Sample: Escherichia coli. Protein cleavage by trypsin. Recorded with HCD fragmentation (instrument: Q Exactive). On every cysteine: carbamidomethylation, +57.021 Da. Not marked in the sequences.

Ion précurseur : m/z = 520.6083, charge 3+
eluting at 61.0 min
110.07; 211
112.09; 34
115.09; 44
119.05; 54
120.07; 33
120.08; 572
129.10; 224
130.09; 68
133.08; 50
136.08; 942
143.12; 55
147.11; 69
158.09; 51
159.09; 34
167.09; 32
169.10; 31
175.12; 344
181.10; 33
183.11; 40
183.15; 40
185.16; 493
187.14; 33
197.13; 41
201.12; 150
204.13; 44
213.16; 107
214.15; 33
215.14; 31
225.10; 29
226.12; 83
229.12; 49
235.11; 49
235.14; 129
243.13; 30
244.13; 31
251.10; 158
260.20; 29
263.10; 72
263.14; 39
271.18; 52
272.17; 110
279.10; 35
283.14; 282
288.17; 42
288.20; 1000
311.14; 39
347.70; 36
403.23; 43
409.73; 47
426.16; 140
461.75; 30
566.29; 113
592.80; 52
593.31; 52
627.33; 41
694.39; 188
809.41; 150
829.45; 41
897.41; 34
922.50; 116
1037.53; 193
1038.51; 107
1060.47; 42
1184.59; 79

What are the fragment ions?
112.09 is imm R-NH3, 120.08 is imm F, 136.08 is imm Y, 158.09 is y1-NH3, 175.12 is y1, 185.16 is a2, 201.12 is internal DL-CO, 213.16 is b2, 229.12 is internal DL, 235.11 is internal FD-CO, 235.14 is internal VY-CO, 244.13 is internal DK, 251.10 is internal YD-CO, 263.10 is internal FD, 263.14 is internal VY, 271.18 is y2-NH3, 279.10 is internal YD, 283.14 is internal YF-CO, 288.20 is y2, 311.14 is internal YF, 347.70 is y5^2+, 403.23 is y3, 426.16 is internal YFD, 461.75 is y7^2+, 566.29 is y4, 592.80 is y9^2+, 593.31 is y9^2+ iso1, 694.39 is y5, 809.41 is y6, 922.50 is y7, 1037.53 is y8, 1184.59 is y9

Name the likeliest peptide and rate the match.
IVYFDLDKYDIR
How sure: firm
Lower-ranked matches: none

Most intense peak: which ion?
At m/z 288.20 the ion is y2, which denotes the last 2 residues (IR), charge 1+.

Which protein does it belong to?
Peptidoglycan-associated lipoprotein (pal, P0A913), residues 70 to 81.

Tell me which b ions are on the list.
b2.

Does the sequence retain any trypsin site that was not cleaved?
It contains 1, located after K8.